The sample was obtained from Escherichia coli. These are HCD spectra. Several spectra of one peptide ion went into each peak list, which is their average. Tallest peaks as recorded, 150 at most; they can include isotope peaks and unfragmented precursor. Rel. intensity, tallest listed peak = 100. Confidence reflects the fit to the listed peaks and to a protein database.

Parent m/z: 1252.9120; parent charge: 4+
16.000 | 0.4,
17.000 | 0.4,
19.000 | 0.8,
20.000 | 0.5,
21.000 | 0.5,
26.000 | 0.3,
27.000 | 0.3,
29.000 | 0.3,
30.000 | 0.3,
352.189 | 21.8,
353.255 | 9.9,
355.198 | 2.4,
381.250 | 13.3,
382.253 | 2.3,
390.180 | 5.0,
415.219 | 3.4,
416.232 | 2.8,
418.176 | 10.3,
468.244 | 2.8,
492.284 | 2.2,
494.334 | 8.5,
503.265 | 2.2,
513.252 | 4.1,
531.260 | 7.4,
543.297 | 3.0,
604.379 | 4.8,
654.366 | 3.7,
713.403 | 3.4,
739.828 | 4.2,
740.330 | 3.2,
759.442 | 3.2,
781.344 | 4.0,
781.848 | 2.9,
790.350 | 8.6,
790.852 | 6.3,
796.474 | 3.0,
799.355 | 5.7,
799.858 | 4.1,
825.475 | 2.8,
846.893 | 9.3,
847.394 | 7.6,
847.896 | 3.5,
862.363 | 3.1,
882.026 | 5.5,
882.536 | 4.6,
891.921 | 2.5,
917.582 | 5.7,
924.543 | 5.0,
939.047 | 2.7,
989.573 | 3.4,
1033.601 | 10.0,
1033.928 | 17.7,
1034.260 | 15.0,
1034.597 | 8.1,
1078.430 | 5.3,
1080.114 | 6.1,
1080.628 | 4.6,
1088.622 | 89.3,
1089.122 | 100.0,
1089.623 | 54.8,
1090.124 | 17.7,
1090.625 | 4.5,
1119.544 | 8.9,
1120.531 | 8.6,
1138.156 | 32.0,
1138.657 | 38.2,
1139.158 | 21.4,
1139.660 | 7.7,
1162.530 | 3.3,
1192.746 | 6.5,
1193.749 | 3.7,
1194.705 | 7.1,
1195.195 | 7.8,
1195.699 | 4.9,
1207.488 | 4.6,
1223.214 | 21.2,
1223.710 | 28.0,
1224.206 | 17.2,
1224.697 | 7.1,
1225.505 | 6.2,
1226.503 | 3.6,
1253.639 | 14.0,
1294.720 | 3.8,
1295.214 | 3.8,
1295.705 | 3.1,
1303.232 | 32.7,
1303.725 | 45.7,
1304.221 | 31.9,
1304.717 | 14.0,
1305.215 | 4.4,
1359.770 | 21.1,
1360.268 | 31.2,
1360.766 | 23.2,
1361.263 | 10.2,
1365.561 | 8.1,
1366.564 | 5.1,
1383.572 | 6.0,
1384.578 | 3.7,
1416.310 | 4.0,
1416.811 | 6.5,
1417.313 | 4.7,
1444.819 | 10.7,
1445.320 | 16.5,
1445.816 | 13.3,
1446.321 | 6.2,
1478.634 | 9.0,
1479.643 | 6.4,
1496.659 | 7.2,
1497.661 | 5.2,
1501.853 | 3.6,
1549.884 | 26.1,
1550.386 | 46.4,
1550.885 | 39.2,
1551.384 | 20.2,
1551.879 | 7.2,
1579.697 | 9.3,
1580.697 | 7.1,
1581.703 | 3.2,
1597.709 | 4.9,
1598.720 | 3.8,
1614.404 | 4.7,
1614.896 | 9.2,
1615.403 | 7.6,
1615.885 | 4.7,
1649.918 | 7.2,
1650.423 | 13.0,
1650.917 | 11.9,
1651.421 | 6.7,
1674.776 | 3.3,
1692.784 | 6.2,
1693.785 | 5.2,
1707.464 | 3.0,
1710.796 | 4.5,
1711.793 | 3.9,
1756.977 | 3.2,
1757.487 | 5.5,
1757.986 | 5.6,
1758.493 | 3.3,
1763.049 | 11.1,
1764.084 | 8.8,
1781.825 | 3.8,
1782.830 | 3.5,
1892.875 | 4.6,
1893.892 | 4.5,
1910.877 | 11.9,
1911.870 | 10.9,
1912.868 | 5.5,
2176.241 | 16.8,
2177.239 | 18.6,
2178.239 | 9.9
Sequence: TC[Carbamidomethyl]GVLSEDDTFGTITIAEPIGIIC[Carbamidomethyl]GIVPTTNPTSTAIFKSLISLKTR
Match confidence: 99%
Modified residues: carbamidomethylation on C2 and carbamidomethylation on C24
Formula: C221H367N55O72S2
Protein: Bifunctional aldehyde-alcohol dehydrogenase AdhE (adhE, P0A9Q7)
Position in protein: 85-131
Species: Escherichia coli
Order taken from the database: T1-V4, S6-D8, D9-T10, G12-T13, P19-I20, P28-T29, P32-I37, F38-K39, S40-I42, S43-R47
Identified fragments: 381.250 [int PIGI]; 382.253 [int PIGI M+1]; 390.180 [a4]; 415.219 [int TIAE]; 418.176 [b4]; 494.334 [int PIGII]; 503.265 [a5]; 513.252 [b5-H2O]; 531.260 [b5]; 604.379 [y5]; 654.366 [int PIGIIC[Carbamidomethyl]]; 862.363 [b8]; 882.026 [y16^2]; 882.536 [y16^2 M+1]; 917.582 [y8]; 939.047 [y17^2]; 989.573 [y18^2]; 1033.601 [y29^3]; 1033.928 [y29^3 M+1]; 1034.260 [y29^3 M+2]; 1034.597 [y29^3 M+3]; 1078.430 [b10]; 1080.114 [y20-NH3^2]; 1080.628 [y20-NH3^2 M+1]; 1088.622 [y20^2]; 1089.122 [y20^2 M+1]; 1089.623 [y20^2 M+2]; 1090.124 [y20^2 M+3]; 1138.156 [y21^2]; 1138.657 [y21^2 M+1]; 1139.158 [y21^2 M+2]; 1139.660 [y21^2 M+3]; 1192.746 [y10]; 1193.749 [y10 M+1]; 1194.705 [y22^2]; 1195.195 [y22^2 M+1]; 1195.699 [y22^2 M+2]; 1207.488 [b11-H2O]; 1223.214 [y23^2]; 1223.710 [y23^2 M+1]; 1224.206 [y23^2 M+2]; 1224.697 [y23^2 M+3]; 1225.505 [b11]; 1226.503 [b11 M+1]; 1294.720 [y24-NH3^2]; 1295.214 [y24-NH3^2 M+1]; 1295.705 [y24-NH3^2 M+2]; 1303.232 [y24^2]; 1303.725 [y24^2 M+1]; 1304.221 [y24^2 M+2]; 1304.717 [y24^2 M+3]; 1359.770 [y25^2]; 1360.268 [y25^2 M+1]; 1360.766 [y25^2 M+2]; 1361.263 [y25^2 M+3]; 1365.561 [b13-H2O]; 1366.564 [b13-H2O M+1]; 1383.572 [b13]; 1384.578 [b13 M+1]; 1416.310 [y26^2]; 1416.811 [y26^2 M+1]; 1417.313 [y26^2 M+2]; 1444.819 [y27^2]; 1445.320 [y27^2 M+1]; 1445.816 [y27^2 M+2]; 1446.321 [y27^2 M+3]; 1478.634 [b14-H2O]; 1479.643 [b14-H2O M+1]; 1496.659 [b14]; 1497.661 [b14 M+1]; 1549.884 [y29^2]; 1550.386 [y29^2 M+1]; 1550.885 [y29^2 M+2]; 1551.384 [y29^2 M+3]; 1579.697 [b15-H2O]; 1580.697 [b15-H2O M+1]; 1581.703 [b15-H2O M+2]; 1597.709 [b15]; 1598.720 [b15 M+1]; 1614.404 [y30^2]; 1614.896 [y30^2 M+1]; 1615.403 [y30^2 M+2]; 1615.885 [y30^2 M+3]; 1649.918 [y31^2]; 1650.423 [y31^2 M+1]; 1650.917 [y31^2 M+2]; 1651.421 [y31^2 M+3]; 1692.784 [b16-H2O]; 1693.785 [b16-H2O M+1]; 1710.796 [b16]; 1711.793 [b16 M+1]; 1756.977 [y33^2]; 1757.487 [y33^2 M+1]; 1757.986 [y33^2 M+2]; 1758.493 [y33^2 M+3]; 1763.049 [y16]; 1781.825 [b17]; 1782.830 [b17 M+1]; 1892.875 [b18-H2O]; 1893.892 [b18-H2O M+1]; 1910.877 [b18]; 1911.870 [b18 M+1]; 1912.868 [b18 M+2]; 2176.241 [y20]; 2177.239 [y20 M+1]; 2178.239 [y20 M+2]